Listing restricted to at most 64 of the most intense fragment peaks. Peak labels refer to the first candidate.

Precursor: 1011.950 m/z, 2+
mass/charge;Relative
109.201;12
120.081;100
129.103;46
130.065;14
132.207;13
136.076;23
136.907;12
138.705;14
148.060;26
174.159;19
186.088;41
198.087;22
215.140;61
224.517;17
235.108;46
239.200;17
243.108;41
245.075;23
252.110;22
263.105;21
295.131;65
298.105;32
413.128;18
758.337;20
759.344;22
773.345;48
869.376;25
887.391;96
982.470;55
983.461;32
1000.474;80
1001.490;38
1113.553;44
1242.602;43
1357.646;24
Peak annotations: 148.06: y1 +E, 295.13: y2 +F, 773.35: b6, 887.39: b7 +N, 1000.47: b8 +L, 1113.55: b9 +L, 1242.60: b10 +E, 869.38: b7-H2O, 982.47: b8-H2O, 215.14: a2, 186.09: internal GQ, 235.11: internal DF-CO, 243.11: internal GGQ, 245.08: internal ED, 252.11: internal HN, 263.11: internal DF, 120.08: Imm-F, 136.08: Imm-Y
Candidates, best first:
1. EIETYHNLLEGGQEDFE (prob. 90%)
Elemental formula: C88H127N21O34
Explained intensity: 70%
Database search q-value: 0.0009
Species: Homo sapiens
Neutral mass: 2021.885 Da
Stretches of unproven order: E1-H6, G11-D15

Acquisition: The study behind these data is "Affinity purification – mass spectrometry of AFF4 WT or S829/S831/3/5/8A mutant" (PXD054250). The sample is from Homo sapiens. Conditions of this sample: strain: HEK293T; material: cells; treatment: insulin; dose: 100 nM; time: 30 min; extract: anti-FLAG immunoprecipitation. Cleaved with trypsin. Measured on Orbitrap Fusion Lumos. Processing: isotope clusters collapsed and converted to charge 1; other peaks left as measured.